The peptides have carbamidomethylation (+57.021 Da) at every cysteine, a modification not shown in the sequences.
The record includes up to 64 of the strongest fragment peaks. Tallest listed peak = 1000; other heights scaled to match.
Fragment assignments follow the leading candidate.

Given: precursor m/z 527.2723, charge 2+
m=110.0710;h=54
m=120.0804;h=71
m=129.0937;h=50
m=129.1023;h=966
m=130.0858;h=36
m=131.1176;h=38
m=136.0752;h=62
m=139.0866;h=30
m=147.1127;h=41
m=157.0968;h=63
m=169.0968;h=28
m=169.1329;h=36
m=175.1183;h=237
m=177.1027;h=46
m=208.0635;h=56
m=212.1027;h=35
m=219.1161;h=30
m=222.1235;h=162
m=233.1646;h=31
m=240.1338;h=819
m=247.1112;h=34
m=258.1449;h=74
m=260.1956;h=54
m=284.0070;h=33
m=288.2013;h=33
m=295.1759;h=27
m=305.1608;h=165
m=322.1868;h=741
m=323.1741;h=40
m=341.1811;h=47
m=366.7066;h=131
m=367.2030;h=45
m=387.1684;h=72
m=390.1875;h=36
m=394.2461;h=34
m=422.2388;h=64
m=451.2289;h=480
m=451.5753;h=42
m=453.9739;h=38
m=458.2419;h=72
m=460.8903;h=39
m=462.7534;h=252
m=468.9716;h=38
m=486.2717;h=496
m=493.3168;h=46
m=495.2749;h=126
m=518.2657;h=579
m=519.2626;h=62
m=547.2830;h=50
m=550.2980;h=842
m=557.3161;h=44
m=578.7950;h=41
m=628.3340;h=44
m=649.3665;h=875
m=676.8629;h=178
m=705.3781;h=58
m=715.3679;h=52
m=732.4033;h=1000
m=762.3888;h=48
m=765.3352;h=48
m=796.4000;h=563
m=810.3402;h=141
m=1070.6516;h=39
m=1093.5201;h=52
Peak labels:
ion	m/z
immonium F	120.0804
y1+	175.1183
M[Oxidation]V-CO internal	219.1161
b2-H2O+	240.1338
M[Oxidation]V internal	247.1112
b2+	258.1449
y2-NH3+	305.1608
y2+	322.1868
b3-CH4SO+	341.1811
b3-H2O+	387.1684
y6-NH3++	390.1875
y3+	451.2289
y7++	462.7534
parent-CH4SO++	495.2749
parent-H2O++	518.2657
y4+	550.2980
y5+	649.3665
y6-CH4SO+	732.4033
y6+	796.4000
Possible peptides:
- EKM[Oxidation]VVEFR, almost certain
Modified residues: oxidation on M3
Share of listed intensity explained: 65%
From protein: V-type proton ATPase subunit d 1 (ATP6V0D1, P61421)
Protein positions: 76-83
Species: Homo sapiens
Residues the ladder does not order: none

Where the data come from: Biological source: Homo sapiens. Digestion: trypsin. Method used for fragmentation: HCD.